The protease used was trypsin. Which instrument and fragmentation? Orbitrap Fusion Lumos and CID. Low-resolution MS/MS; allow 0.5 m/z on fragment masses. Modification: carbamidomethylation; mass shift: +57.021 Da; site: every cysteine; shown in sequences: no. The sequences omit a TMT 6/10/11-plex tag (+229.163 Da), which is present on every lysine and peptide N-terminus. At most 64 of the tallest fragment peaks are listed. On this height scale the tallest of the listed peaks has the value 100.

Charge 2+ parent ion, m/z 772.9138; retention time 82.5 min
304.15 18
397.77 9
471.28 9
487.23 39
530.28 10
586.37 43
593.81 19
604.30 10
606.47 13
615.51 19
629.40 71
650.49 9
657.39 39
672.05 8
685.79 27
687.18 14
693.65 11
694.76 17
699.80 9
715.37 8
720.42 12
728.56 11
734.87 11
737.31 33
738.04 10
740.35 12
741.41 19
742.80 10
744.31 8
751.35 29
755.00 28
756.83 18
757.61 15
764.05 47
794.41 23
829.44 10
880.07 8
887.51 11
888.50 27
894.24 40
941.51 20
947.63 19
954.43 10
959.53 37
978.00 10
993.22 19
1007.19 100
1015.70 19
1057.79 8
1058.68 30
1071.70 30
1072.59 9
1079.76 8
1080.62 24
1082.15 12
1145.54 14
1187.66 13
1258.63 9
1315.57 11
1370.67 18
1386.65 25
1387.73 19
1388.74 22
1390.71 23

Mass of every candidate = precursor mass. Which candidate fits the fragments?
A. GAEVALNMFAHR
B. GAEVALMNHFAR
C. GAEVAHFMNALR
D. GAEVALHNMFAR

GAEVAHFMNALR, listed as C.

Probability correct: 0.99
Annotation:
629.40	a5 or b10++
764.05	prec-H2O++
586.37	b4
487.23	b3
657.39	b5
959.53	y8
1058.68	y9
751.35	y6
888.50	y7
794.41	b6
941.51	b7
1370.67	b11
1187.66	y10
604.30	y5
1258.63	y11